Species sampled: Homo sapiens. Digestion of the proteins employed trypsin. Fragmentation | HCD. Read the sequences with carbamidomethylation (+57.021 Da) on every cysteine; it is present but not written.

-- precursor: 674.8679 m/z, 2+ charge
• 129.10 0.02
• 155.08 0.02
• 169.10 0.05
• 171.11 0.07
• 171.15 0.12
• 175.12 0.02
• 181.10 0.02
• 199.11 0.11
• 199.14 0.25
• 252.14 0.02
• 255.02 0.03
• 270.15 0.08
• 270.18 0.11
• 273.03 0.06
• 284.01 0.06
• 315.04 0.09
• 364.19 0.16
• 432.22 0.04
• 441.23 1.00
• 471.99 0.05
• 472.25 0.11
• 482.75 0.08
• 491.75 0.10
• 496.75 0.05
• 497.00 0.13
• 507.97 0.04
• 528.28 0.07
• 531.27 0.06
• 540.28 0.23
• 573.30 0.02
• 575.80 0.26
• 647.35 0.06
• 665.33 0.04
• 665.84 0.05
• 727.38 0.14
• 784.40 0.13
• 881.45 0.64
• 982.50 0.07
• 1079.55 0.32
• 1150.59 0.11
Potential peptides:
- VVAPTPGPGTPAER (prob. 99%)
Modified residues: none | Molecular formula: C59H97N17O19 | Calculated mass: 1347.7147 Da | Precursor mass error: +4.9 ppm | Matched intensity: 84% | Bonds covered: 9 of 13 | Species: Homo sapiens | Observed mass: 1347.721 Da | Order taken from the database: P8-G9, P11-E13
Annotation:
441.23: y9++
881.45: y9
1079.55: y11
575.80: y12++
199.14: b2
540.28: y11++
364.19: y7++
727.38: y7
784.40: y8
171.15: a2
1150.59: y12
270.18: b3
199.11: int PT
472.25: y4
491.75: y10++
482.75: y10-H2O++
171.11: int VA
982.50: y10
531.27: y11-H2O++
169.10: int AP
432.22: y9-H2O++
175.12: y1
155.08: int PG
573.30: y5
181.10: int PT-H2O
252.14: int PGP